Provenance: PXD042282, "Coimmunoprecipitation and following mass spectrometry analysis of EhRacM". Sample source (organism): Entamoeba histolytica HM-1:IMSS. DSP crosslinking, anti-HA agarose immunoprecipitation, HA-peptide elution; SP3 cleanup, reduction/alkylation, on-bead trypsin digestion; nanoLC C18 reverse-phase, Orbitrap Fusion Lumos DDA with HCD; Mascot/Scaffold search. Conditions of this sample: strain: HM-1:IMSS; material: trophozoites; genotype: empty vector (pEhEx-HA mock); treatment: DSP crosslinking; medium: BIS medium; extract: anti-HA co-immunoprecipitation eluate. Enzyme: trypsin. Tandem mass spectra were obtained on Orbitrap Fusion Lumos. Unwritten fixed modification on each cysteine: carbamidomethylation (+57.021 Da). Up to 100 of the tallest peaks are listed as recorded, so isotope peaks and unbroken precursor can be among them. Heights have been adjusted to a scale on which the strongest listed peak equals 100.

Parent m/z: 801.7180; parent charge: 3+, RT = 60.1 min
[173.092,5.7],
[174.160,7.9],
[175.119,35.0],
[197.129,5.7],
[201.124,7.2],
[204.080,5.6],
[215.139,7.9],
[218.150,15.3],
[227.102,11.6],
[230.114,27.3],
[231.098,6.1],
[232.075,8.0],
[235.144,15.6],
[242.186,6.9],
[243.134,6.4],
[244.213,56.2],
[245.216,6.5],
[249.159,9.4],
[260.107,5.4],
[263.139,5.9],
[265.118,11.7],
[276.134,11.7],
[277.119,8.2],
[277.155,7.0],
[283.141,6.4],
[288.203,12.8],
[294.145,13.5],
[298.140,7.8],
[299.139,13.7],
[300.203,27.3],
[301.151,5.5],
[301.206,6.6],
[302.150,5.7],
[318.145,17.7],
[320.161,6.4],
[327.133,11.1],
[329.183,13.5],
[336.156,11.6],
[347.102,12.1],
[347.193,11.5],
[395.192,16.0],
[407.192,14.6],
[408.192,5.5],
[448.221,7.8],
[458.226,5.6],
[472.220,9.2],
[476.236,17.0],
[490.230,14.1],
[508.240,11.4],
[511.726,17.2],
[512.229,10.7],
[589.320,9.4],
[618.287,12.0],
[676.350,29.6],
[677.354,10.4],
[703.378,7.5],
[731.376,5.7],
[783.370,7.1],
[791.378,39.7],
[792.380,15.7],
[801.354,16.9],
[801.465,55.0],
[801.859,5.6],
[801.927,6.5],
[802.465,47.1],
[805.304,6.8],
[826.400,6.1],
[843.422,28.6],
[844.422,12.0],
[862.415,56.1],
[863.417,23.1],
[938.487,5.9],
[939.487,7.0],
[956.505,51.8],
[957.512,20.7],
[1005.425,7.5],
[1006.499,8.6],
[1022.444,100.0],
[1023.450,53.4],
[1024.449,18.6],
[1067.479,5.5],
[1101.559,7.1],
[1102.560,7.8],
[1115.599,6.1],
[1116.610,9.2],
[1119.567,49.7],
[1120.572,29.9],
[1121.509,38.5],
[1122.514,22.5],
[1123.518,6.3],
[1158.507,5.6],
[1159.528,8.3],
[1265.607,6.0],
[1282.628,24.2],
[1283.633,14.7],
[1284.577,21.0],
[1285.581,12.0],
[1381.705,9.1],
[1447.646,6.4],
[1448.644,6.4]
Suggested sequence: LKENQTEIYYVCADSLEEAK (near certain, 99%)
Chemical formula: C104H163N25O38S
Theoretical neutral mass: 2402.1312 Da
Share of listed intensity explained: 64%
Source protein: 90 kDa heat shock protein, putative (EHI_163480, C4M3S9)
Location: 482-501
Species: Entamoeba histolytica
Neutral mass: 2402.132 Da
Marked peaks: 201.124 = y2-NH3, 204.080 = internal CA-CO, 215.139 = internal EI-CO, 218.150 = y2, 230.114 = internal QT, 231.098 = internal TE, 232.075 = internal CA, 235.144 = internal YV-CO, 242.186 = b2, 243.134 = internal EI, 249.159 = internal IY-CO, 260.107 = internal VC, 263.139 = internal YV, 277.155 = internal IY, 299.139 = internal YY-CO, 327.133 = internal YY, 329.183 = y3-H2O, 347.102 = internal CAD, 347.193 = y3, 458.226 = y4-H2O, 476.236 = y4, 511.726 = y9^2, 512.229 = y9^2 isotope, 589.320 = y5, 676.350 = y6, 677.354 = y6 isotope, 791.378 = y7, 792.380 = y7 isotope, 826.400 = b7-NH3, 843.422 = b7, 844.422 = b7 isotope, 862.415 = y8, 863.417 = y8 isotope, 938.487 = b8-H2O, 939.487 = b8-NH3, 956.505 = b8, 957.512 = b8 isotope, 1005.425 = y9-NH3, 1022.444 = y9, 1023.450 = y9 isotope, 1024.449 = y9 2nd isotope, 1101.559 = b9-H2O, 1102.560 = b9-H2O isotope, 1119.567 = b9, 1120.572 = b9 isotope, 1121.509 = y10, 1122.514 = y10 isotope, 1123.518 = y10 2nd isotope, 1265.607 = b10-NH3, 1282.628 = b10, 1283.633 = b10 isotope, 1284.577 = y11, 1285.581 = y11 isotope, 1381.705 = b11, 1447.646 = y12, 1448.644 = y12 isotope